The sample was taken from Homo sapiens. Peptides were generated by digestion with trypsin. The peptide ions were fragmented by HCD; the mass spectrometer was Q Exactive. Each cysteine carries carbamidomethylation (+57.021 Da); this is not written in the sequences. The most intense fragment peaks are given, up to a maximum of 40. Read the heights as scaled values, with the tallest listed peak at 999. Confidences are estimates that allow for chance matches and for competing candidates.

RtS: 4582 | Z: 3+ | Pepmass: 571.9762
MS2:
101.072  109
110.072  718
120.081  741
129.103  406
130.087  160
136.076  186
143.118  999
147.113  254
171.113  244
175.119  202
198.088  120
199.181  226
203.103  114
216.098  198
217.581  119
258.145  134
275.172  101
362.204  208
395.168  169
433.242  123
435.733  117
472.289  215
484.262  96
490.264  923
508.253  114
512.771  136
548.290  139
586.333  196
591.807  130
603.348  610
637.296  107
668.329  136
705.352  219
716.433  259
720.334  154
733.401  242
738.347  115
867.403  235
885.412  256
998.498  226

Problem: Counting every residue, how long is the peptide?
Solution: A total of 15 residues.

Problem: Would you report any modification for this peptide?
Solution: Modifications to report: none.

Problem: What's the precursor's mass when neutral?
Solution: It comes to 1712.907 Da, via (m/z − 1.00728) × 3.

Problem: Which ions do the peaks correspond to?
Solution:
ion	m/z
y1	147.113
y2	275.172
y3	362.204
y4	433.242
y5	490.264
y6	603.348
y7	716.433
b3	395.168
b3(2+)	198.088
b4	508.253
b5	637.296
b6	738.347
b7	885.412
b8	998.498
y1-H2O	129.103
y1-NH3	130.087
y2-NH3	258.145
b6-H2O	720.334
b7-H2O	867.403
internal LG-CO	143.118
internal LG	171.113
internal SQ	216.098
imm(Q)	101.072
imm(H)	110.072
imm(F)	120.081

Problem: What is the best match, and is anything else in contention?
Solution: EQHIETFLILGASQK [0.99]

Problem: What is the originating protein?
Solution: Adenylate cyclase type 6 (ADCY6, O43306), residues 544 to 558.